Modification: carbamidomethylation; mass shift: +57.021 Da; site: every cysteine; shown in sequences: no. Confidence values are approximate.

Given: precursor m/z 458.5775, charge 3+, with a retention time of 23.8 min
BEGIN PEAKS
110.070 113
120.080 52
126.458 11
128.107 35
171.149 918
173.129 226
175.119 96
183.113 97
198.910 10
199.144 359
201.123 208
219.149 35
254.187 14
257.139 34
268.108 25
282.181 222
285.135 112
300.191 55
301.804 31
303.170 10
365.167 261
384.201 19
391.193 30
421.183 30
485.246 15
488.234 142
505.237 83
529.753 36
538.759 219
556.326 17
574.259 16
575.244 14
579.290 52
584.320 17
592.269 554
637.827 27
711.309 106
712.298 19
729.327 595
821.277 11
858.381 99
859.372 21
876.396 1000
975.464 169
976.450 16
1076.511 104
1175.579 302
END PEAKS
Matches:
  VVVTVFHSNSER - near certain
Modifications: none | Molecular formula: C60H96N18O19 | Calculated monoisotopic mass: 1372.7099 Da | Mass error: +0.6 ppm
Annotation:
m/z 110.07: imm H
m/z 120.08: imm F
m/z 171.15: a2
m/z 173.13: internal VT-28
m/z 175.12: y1
m/z 183.11: internal VT-18
m/z 199.14: b2
m/z 201.12: internal VT
m/z 257.14: internal FH-28
m/z 282.18: internal VVT-18
m/z 285.14: internal FH
m/z 300.19: internal VVT
m/z 365.17: y6(2+)
m/z 384.20: internal VFH
m/z 391.19: y3
m/z 485.25: internal TVFH
m/z 488.23: y8(2+)
m/z 505.24: y4
m/z 529.75: y9-18(2+)
m/z 538.76: y9(2+)
m/z 574.26: y5-18
m/z 575.24: y5-17
m/z 579.29: y10-18(2+)
m/z 592.27: y5
m/z 637.83: y11(2+)
m/z 712.30: y6-17
m/z 729.33: y6
m/z 858.38: y7-18
m/z 859.37: y7-17
m/z 876.40: y7
m/z 975.46: y8
m/z 1076.51: y9
m/z 1175.58: y10

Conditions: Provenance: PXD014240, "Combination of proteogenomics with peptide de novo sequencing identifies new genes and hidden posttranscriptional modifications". The biological source of the sample is Sordaria macrospora. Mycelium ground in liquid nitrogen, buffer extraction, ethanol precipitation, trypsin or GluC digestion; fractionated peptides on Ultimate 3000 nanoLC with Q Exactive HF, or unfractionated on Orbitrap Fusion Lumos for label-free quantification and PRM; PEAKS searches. The sample: strain: R19027 (wild type); genotype: wild type; genome: PRJNA391581; material: mycelium; time: 7 days; medium: BMM liquid medium; method: trypsin digestion, pH 8. Digest: trypsin.